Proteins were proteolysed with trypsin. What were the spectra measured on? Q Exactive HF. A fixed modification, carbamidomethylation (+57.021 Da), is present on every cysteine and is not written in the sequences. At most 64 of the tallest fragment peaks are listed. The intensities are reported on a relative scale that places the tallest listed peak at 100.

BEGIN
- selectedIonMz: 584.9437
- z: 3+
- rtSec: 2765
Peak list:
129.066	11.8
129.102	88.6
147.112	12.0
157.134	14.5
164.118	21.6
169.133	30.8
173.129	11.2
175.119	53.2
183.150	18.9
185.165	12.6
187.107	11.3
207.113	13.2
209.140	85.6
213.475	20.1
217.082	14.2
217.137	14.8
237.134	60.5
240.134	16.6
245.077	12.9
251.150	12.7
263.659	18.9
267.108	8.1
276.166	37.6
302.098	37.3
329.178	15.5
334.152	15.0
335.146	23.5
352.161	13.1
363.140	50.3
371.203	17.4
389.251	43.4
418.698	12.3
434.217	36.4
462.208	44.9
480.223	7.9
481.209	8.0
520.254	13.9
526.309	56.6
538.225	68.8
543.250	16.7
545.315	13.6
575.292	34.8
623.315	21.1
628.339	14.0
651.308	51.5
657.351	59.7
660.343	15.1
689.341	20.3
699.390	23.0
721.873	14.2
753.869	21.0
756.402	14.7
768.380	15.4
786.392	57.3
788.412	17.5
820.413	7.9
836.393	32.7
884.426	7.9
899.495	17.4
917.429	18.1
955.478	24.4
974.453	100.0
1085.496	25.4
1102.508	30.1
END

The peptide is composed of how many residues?
The peptide has 15 residues.

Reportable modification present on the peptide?
No, none to report.

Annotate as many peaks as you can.
175.119 is y1, 276.166 is y2, 389.251 is y3, 526.309 is y4, 263.659 is y4²⁺, 657.351 is y5, 329.178 is y5²⁺, 786.392 is y6, 917.429 is y7, 974.453 is y8, 1102.508 is y9, 237.134 is b2, 352.161 is b3, 481.209 is b4, 538.225 is b5, 651.308 is b6, 836.393 is b8, 418.698 is b8²⁺, 768.380 is y6-H2O, 1085.496 is y9-NH3, 543.250 is y9-NH3²⁺, 334.152 is b3-H2O, 209.140 is a2, 623.315 is a6, 217.082 is DE-CO internal, 245.077 is DE internal, 251.150 is HI internal, 302.098 is DEG internal

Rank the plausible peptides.
* HVDEGLQGMEMHITR: 0.99

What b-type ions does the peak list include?
b2, b3, b4, b5, b6 and b8.